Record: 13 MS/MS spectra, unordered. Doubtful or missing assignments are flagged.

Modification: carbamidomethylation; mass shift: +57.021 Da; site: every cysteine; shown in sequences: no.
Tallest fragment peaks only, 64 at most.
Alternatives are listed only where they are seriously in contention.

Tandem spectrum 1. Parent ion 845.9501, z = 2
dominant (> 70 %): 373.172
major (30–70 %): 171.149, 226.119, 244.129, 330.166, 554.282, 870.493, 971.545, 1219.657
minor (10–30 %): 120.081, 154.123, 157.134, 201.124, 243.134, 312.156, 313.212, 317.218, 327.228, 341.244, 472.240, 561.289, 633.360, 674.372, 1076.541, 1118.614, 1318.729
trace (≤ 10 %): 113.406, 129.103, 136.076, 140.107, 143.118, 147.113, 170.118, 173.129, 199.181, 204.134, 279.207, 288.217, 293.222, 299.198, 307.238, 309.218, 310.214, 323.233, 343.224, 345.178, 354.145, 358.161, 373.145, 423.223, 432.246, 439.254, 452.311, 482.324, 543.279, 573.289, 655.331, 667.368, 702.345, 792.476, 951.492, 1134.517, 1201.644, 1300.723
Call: (+43.01)-SLEVTFTPVIEDIGK, probability 90%
PTMs: carbamylation on the N-terminus; Chemical formula: C76H123N17O26; Calculated mass: 1689.8825 Da; Precursor mass error: +1.8 ppm; Order not shown by the fragments: S1-L2, P8-V9
Matched peaks:
373.17	b3
226.12	b2-18
870.49	y8
1219.66	y11
244.13	b2
971.55	y9
330.17	internal EVT
554.28	internal PVIED
201.12	internal VT
1118.61	y10
561.29	y5
243.13	internal LE
472.24	b4
674.37	y6
120.08	imm(F)
1318.73	y12
317.22	y3
312.16	internal EVT-18
129.10	y1-18
204.13	y2
439.25	internal PVIE
358.16	internal IED
432.25	y4
173.13	internal VT-28
147.11	y1
345.18	a3
543.28	y5-18
667.37	internal PVIEDI
310.21	internal PVI
702.35	b6-18
573.29	b5
1201.64	y11-18
1300.72	y12-18

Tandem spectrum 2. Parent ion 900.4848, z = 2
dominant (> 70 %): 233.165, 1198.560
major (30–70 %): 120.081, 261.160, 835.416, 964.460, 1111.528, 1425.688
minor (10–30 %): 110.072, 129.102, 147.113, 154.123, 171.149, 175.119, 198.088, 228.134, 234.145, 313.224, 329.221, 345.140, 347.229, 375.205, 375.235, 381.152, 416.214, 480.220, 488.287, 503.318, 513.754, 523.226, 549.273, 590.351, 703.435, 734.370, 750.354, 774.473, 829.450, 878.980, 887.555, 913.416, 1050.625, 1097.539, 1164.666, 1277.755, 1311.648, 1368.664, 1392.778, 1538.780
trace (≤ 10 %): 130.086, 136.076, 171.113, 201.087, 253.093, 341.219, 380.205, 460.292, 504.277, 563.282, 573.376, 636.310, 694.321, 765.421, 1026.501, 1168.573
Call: (+43.01)-VAGHDINYLALSGVLSK, probability 80%; something unlisted, probability 20%
Matched peaks:
234.15	y2
1097.54	b10
347.23	y3
1164.67	y11
590.35	y6
110.07	imm(H)
1392.78	y13
523.23	b5
913.42	b8
774.47	y8
129.10	y1-18
1277.76	y12
381.15	internal AGHD
147.11	y1
549.27	b10(2+)
1050.63	y10
887.56	y9
750.35	b7
329.22	y3-18
829.45	y16(2+)
513.75	b9(2+)
503.32	y5
480.22	internal HDIN
703.44	y7
636.31	b6
1026.50	b9
136.08	imm(Y)
765.42	y14(2+)
130.09	y1-17

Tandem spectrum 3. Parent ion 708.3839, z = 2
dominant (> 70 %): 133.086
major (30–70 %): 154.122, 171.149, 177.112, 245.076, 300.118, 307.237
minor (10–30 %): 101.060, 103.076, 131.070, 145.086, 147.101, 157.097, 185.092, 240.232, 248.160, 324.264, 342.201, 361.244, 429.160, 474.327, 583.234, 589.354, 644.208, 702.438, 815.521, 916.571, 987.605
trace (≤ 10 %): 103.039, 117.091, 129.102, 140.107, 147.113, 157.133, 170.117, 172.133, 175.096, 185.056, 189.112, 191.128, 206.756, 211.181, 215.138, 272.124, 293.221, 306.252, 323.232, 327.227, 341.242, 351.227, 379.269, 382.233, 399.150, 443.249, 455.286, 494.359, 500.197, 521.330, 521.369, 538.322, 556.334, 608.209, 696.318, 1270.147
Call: (+27.99)-GVDEATIIDILTK, probability 90%
PTMs: formylation on the N-terminus; Chemical formula: C62H106N14O23; Calculated mass: 1414.7555 Da; Precursor mass error: -1.6 ppm; Source protein: Annexin A1 (Anxa1, P10107); Location: 59-71; Order not shown by the fragments: G1-V2
Matched peaks:
300.12	b3
185.09	b2
429.16	b4
702.44	y6
916.57	y8
583.23	b6-18
248.16	y2
361.24	y3
157.10	a2
474.33	y4
987.61	y9
589.35	y5
815.52	y7
342.20	internal IID
443.25	internal TIID
147.11	y1
500.20	b5
696.32	b7-18
129.10	y1-18
455.29	internal IIDI
272.12	a3

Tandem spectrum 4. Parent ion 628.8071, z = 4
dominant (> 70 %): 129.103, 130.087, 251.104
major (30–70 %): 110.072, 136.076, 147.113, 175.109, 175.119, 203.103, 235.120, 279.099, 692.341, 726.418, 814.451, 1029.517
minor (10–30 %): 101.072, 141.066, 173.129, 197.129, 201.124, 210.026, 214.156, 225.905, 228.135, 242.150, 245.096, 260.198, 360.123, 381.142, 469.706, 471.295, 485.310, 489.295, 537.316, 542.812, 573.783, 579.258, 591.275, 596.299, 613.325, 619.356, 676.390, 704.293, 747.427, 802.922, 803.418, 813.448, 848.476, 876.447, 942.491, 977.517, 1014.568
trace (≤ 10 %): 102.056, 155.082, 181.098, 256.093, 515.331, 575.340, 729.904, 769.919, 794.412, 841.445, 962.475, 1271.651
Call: TTPM(+15.99)DSTGVPHVLEHTVLCGSQK picked at isotope +2, probability 90%
PTMs: oxidation on M4; Chemical formula: C105H172N30O37S2; Calculated mass: 2509.1941 Da; Source protein: Presequence protease, mitochondrial (Pitrm1, Q8K411); Location: 94-116; Order not shown by the fragments: P3-V9, P10-V12, L13-E14, H15-V17, C19-Q22
Matched peaks:
130.09	y1-17
129.10	y1-18
110.07	imm(H)
175.11	a2
692.34	y6
147.11	y1
1029.52	y9
203.10	b2
579.26	y5
803.42	y14(2+) M+1
101.07	imm(Q)
360.12	internal PM(+15.99)D
802.92	y14(2+)
794.41	y14-17(2+)
102.06	imm(E)
1271.65	y11

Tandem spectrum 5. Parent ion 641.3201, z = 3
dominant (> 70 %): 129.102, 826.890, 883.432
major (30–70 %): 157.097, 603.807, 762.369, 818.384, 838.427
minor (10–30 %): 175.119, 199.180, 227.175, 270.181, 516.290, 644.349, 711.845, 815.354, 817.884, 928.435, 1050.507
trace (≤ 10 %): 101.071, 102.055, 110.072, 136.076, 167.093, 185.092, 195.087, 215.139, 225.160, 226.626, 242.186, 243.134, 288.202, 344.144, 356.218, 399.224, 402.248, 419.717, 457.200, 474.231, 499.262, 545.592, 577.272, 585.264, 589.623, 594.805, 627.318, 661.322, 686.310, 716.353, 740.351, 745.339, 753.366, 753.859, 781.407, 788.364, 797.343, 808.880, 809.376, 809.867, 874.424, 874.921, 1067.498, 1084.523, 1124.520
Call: (+43.01)-LLETTDRPDGHQNNLR, probability 85%; something unlisted, probability 15%
PTMs: carbamylation on the N-terminus; Chemical formula: C78H128N28O29; Calculated mass: 1920.9402 Da; Precursor mass error: -0.9 ppm; Source protein: Importin subunit beta-1 (Kpnb1, P70168); Location: 510-525; Order not shown by the fragments: P8-D9
Matched peaks:
826.89	y14(2+)
883.43	y15(2+)
129.10	a1
157.10	b1
762.37	y13(2+)
838.43	y7
818.38	y14-17(2+)
603.81	y10(2+)
817.88	b14(2+)
711.85	y12(2+)
1050.51	y9
270.18	b2
644.35	y5
175.12	y1
516.29	y4
419.72	y7(2+)
243.13	internal LE
753.86	y13-17(2+)
874.92	y15-17(2+)
215.14	internal LE-28
110.07	imm(H)
874.42	b15(2+)
661.32	y11(2+)
242.19	a2
102.06	imm(E)
627.32	y5-17
195.09	internal GH
809.38	b14-18(2+) M+1
753.37	y13-18(2+)
399.22	b3
167.09	internal GH-28
288.20	y2
1067.50	b9-17
781.41	y6
594.81	y10-18(2+)
101.07	imm(Q)
474.23	internal TTDR
1084.52	b9
402.25	y3
808.88	b14-18(2+)
1124.52	b10-17
499.26	y4-17

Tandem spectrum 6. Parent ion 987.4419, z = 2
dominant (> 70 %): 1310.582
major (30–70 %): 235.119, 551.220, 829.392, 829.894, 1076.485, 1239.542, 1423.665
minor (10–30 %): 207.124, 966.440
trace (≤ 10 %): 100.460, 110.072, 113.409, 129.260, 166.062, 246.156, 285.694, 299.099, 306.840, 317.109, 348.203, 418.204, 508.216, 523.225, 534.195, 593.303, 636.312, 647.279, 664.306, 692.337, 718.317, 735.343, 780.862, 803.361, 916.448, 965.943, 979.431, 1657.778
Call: (+43.01)-GSEPHLAYCLQQEGDRA, probability 70%; something unlisted, probability 30%
Matched peaks:
1310.58	y11
235.12	internal PH
1239.54	y10
1423.67	y12
829.89	y14(2+) M+1
829.39	y14(2+)
551.22	b5
1076.49	y9
207.12	internal PH-28
110.07	imm(H)
636.31	a6
664.31	b6
348.20	internal PHL
418.20	y4
299.10	b3-18
246.16	y2
735.34	b7
916.45	y8
1657.78	y14
647.28	y11-17(2+)
780.86	y13(2+)
803.36	y7
317.11	b3
523.23	a5

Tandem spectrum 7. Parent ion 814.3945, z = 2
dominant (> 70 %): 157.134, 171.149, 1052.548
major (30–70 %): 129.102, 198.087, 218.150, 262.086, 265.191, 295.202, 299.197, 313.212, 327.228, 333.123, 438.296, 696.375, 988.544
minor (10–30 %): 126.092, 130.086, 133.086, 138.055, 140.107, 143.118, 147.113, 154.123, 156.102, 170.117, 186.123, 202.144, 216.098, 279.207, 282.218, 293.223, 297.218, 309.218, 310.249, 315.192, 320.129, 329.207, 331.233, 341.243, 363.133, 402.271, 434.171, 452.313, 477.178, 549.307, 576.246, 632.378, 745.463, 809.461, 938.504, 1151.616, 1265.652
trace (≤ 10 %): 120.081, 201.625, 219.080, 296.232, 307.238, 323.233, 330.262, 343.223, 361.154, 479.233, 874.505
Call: (+43.01)-TSMNVNEIFM(+15.99)AIAK, probability 85%; something unlisted, probability 15%
PTMs: carbamylation on the N-terminus and oxidation on M10; Chemical formula: C69H114N18O23S2; Calculated mass: 1626.7746 Da; Precursor mass error: -0.1 ppm; Source protein: Ras-related protein Rab-5A (Rab5a, Q9CQD1); Location: 166-179; Order not shown by the fragments: T1-M3
Matched peaks:
1052.55	y9
988.54	y9-64
218.15	y2
696.38	y6
129.10	y1-18
333.12	internal SMN
147.11	y1
632.38	y6-64
576.25	b5
363.13	b3
130.09	y1-17
809.46	y7
477.18	b4
938.50	y8
331.23	y3
402.27	y4
745.46	y7-64
549.31	y5
1151.62	y10
1265.65	y11
874.51	y8-64
479.23	internal IFM(+15.99)A
120.08	imm(F)

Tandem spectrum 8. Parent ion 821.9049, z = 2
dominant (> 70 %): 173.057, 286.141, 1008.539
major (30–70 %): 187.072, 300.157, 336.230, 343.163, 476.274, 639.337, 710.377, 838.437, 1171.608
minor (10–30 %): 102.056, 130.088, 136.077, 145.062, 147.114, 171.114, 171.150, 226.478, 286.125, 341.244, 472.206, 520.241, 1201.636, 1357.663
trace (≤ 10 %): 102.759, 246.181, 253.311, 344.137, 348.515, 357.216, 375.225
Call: (+43.01)-ELGEYGLQAYTEVK, probability 90%
PTMs: carbamylation on the N-terminus; Chemical formula: C73H111N17O26; Calculated mass: 1641.7886 Da; Precursor mass error: +4.0 ppm; Source protein: Aldehyde dehydrogenase, mitochondrial (Aldh2, P47738); Location: 495-508; Order not shown by the fragments: G6-L7
Matched peaks:
173.06	b1
1008.54	y9
286.14	b2
1171.61	y10
343.16	b3
300.16	internal LGE
838.44	y7
476.27	y4
187.07	internal GE
710.38	y6
639.34	y5
171.11	internal LG
1357.66	y12
102.06	imm(E)
130.09	y1-17
147.11	y1
136.08	imm(Y)
145.06	a1
472.21	b4
375.23	y3
357.22	y3-18
246.18	y2

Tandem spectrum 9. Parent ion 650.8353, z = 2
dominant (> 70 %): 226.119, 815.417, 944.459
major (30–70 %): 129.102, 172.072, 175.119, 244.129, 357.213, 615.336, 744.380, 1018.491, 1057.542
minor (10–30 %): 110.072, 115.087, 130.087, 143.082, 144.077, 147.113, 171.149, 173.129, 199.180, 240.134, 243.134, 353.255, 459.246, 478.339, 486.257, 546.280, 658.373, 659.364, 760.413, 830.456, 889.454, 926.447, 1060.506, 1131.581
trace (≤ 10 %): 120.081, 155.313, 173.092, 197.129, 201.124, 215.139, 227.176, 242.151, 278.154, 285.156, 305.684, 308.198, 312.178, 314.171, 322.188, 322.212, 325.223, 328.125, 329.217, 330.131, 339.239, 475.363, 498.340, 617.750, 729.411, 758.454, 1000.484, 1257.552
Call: (+43.01)-SILEAEGVFHR, probability 90%
PTMs: carbamylation on the N-terminus; Chemical formula: C57H89N17O18; Calculated mass: 1299.6571 Da; Precursor mass error: -0.8 ppm; Source protein: CD109 antigen (Cd109, Q8R422); Location: 71-81; Order not shown by the fragments: S1-I2, G7-V8
Matched peaks:
944.46	y8
815.42	y7
226.12	b2-18
244.13	b2
1057.54	y9
615.34	y5
744.38	y6
357.21	b3
175.12	y1
459.25	y3
243.13	internal LE
110.07	imm(H)
926.45	y8-18
199.18	internal IL-28
486.26	b4
312.18	y2
120.08	imm(F)
314.17	internal LEA
215.14	internal LE-28
227.18	internal IL
330.13	internal EAE
329.22	a3

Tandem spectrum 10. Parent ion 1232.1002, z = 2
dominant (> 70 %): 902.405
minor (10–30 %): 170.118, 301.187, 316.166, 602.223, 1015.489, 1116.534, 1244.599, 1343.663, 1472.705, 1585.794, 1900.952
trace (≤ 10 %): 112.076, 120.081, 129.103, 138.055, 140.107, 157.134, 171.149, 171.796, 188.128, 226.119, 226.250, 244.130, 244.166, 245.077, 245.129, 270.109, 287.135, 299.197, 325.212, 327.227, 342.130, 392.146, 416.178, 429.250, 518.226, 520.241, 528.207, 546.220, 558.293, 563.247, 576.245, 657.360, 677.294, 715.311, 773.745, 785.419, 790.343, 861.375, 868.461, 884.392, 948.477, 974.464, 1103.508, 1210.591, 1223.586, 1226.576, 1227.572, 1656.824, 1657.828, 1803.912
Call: (+43.01)-KDEFPFALEVQTLPQTCDGPK, probability 90%
PTMs: carbamylation on the N-terminus; Chemical formula: C109H167N27O36S; Calculated mass: 2462.1788 Da; Precursor mass error: +2.9 ppm; Source protein: Alpha-2-macroglobulin (A2M, Q7SIH1); Location: 1373-1393; Order not shown by the fragments: K1-D2, P14-Q15, C17-D18, P20-K21
Matched peaks:
902.41	y8
1343.66	y12
1900.95	y17
1472.71	y13
1015.49	y9
301.19	y3
1116.53	y10
1585.79	y14
602.22	internal PQTCD
1244.60	y11
316.17	internal PFA
677.29	y6
558.29	internal PFALE
1227.57	y11-17
884.39	y8-18
546.22	b4-17
129.10	y1-18
1223.59	parent-17(2+)
1657.83	y15 M+1
392.15	internal DEF
270.11	b2-17
576.25	y5
429.25	internal PFAL
563.25	b4
861.38	b7-17
245.13	internal FP
657.36	internal PFALEV
245.08	internal DE
287.14	b2
1656.82	y15
1803.91	y16
226.12	internal PQ
120.08	imm(F)
974.46	b8-17
416.18	b3
790.34	b6-17
1226.58	y11-18
1103.51	b9-17
244.17	y2

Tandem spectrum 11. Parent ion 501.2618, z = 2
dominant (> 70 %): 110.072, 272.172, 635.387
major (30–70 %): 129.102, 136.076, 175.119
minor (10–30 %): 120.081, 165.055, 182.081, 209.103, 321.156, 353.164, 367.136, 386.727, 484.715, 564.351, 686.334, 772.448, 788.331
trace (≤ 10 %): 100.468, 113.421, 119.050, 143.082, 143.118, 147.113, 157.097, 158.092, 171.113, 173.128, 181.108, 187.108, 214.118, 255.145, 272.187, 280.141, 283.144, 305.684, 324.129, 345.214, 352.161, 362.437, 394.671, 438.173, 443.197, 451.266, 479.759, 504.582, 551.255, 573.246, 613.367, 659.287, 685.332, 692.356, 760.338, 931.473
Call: (+43.01)-DAHALIYR, probability 80%; something unlisted, probability 20%
Matched peaks:
635.39	y5
110.07	imm(H)
136.08	imm(Y)
175.12	y1
564.35	y4
209.10	internal AH
386.73	y6(2+)
321.16	y2-17
367.14	b3
772.45	y6
451.27	y3
181.11	internal AH-28
438.17	b4
158.09	y1-17
551.26	b5
280.14	internal AHA

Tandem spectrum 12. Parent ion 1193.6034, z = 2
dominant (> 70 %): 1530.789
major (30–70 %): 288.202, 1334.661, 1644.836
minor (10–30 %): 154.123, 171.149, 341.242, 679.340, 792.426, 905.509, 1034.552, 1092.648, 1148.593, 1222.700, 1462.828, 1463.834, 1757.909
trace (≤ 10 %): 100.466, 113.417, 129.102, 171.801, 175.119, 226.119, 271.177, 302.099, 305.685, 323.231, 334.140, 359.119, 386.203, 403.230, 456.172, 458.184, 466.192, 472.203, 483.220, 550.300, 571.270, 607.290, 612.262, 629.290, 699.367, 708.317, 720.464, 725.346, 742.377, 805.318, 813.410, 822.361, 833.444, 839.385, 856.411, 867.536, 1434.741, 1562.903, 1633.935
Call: (+43.01)-KVDNELNPVWNEILEFDLR, probability 80%; something unlisted, probability 20%
Matched peaks:
1530.79	y12
288.20	y2
1334.66	y10
1644.84	y13
1148.59	y9
792.43	y6
679.34	y5
905.51	y7
1757.91	y14
1034.55	y8
839.39	b7-17
550.30	y4
612.26	b5-17
175.12	y1
856.41	b7
725.35	b6-17
458.18	internal VDNE
403.23	y3
386.20	b3
483.22	b4-17
271.18	b2
359.12	internal DNE
629.29	b5
742.38	b6
472.20	internal DNEL

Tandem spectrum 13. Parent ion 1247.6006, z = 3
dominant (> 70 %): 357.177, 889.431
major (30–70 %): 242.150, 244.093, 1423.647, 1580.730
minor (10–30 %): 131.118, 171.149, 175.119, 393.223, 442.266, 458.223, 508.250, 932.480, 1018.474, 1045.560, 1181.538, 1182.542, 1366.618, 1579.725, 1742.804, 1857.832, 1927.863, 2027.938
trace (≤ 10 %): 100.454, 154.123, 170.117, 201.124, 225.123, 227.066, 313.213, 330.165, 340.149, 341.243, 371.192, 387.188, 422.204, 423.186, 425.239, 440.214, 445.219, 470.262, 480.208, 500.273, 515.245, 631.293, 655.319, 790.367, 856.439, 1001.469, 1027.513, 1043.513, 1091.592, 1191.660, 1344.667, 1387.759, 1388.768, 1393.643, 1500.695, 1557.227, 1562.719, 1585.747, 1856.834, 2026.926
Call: IQDLTGLDVSTAEELQ(+0.98)VANYGVGGQYEPHFDFAR, probability 60%; IQDLTGLDVSTAEELQVAN(+0.98)YGVGGQYEPHFDFAR, probability 10%; something unlisted, probability 30%
The doubt is over which residue is modified.
Matched peaks, taking the likeliest candidate:
889.43	y7
357.18	b3
242.15	b2
1423.65	y12
244.09	internal QD
1580.73	y14 M+1
393.22	y3
1579.73	y14
175.12	y1
1927.86	y17
1182.54	y9 M+1
508.25	y4
1181.54	y9
1366.62	y11
442.27	a4
1018.47	y8
458.22	internal QDLT
1742.80	y15
655.32	y5
1585.75	y29(2+)
1500.70	y27(2+)
340.15	b3-17
470.26	b4
387.19	internal DLTG
856.44	b8
1856.83	y16
1557.23	y28(2+)
790.37	y14(2+)
330.17	internal DLT
2026.93	y18
1393.64	y25(2+)
445.22	y7(2+)
225.12	b2-17

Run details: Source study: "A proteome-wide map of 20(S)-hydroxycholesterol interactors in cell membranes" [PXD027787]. In terms of species, the sample is from Mus musculus. A biotinylated, photoreactive chemoproteomics probe mimicking the osteogenic oxysterol 20(S)-hydroxycholesterol was used to map its protein interactors in membranes of living mouse fibroblasts. Probe pulldowns with competition by 20(S)-hydroxycholesterol and related sterols were quantified by TMT multiplexing or label-free analysis. Recorded for this sample: strain: NIH3T3; material: cell lysate; extract: biotinylated 20(S)-hydroxycholesterol probe pulldown. Proteins were digested with trypsin. MS2 fragmentation method: HCD.